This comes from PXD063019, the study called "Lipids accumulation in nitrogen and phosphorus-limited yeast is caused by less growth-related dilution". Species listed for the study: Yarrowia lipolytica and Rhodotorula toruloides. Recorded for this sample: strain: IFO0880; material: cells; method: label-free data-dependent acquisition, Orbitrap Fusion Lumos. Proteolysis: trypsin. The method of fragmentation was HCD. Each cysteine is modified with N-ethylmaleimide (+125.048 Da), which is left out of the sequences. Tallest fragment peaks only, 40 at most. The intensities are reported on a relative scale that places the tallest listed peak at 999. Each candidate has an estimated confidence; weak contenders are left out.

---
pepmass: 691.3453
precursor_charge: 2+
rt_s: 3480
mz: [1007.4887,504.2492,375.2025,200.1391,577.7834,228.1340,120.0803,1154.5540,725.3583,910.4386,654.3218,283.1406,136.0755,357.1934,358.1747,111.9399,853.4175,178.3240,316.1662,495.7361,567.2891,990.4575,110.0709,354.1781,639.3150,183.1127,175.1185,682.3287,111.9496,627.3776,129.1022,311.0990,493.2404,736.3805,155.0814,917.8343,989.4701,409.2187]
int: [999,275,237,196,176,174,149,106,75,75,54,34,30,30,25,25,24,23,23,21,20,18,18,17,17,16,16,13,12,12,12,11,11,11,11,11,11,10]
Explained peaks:
- 120.0803: imm. F
- 155.0814: int PG
- 175.1185: y1+
- 200.1391: a2+
- 228.1340: b2+
- 283.1406: int PGQ
- 354.1781: y7-H2O++
- 357.1934: b3-H2O+
- 358.1747: b3-NH3+
- 375.2025: b3+
- 409.2187: y3+
- 495.7361: y10-NH3++
- 504.2492: y10++
- 567.2891: y5+
- 577.7834: y11++
- 654.3218: y6+
- 725.3583: y7+
- 853.4175: y8+
- 910.4386: y9+
- 990.4575: y10-NH3+
- 1007.4887: y10+
- 1154.5540: y11+
Shortlist:
#1 NLFPGQASSAFSR: 99%
Modified residues: none
Molecular formula: C61H92N18O19
Mass error: -1.9 ppm
Matched intensity: 91%
Cleavages seen: 9 of 12
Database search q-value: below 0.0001
Neutral mass: 1380.676 Da
Specificity: one end was not made by the enzyme
Residues whose order the peaks leave open: N1-L2, S9-A10, F11-S12